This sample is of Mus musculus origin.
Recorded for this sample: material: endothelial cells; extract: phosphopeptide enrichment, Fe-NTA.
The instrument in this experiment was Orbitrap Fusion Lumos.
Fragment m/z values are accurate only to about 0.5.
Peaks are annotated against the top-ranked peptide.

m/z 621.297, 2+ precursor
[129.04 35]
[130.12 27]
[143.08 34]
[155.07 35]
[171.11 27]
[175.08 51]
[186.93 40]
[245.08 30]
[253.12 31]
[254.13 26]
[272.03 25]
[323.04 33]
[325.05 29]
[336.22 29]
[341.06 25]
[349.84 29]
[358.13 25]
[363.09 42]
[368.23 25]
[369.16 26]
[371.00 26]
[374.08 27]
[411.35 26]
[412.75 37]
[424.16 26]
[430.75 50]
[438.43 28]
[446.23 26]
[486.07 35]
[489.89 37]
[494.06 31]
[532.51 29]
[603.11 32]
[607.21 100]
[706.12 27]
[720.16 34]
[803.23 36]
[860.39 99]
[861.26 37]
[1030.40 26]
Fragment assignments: {"175.08": "y1", "607.21": "y6", "720.16": "y7", "171.11": "b2", "341.06": "b4", "245.08": "y2-17", "446.23": "y4-17", "803.23": "y8-98", "860.39": "y9-98", "430.75": "y9-98^2", "1030.40": "y11-98", "323.04": "b4-18", "424.16": "b5-98", "143.08": "a2", "861.26": "y9-98 isotope"}
Leading candidate: LGLGT(+79.97)ISGNSSR
Estimated probability: 0.99
Bond coverage: 5 of 11 | Protein: Myotubularin-related protein 13 (Sbf2, E9PXF8) | Location: 1119-1130 | Organism: Mus musculus | Stretches of unproven order: L1-G2, L3-G4, S7-S11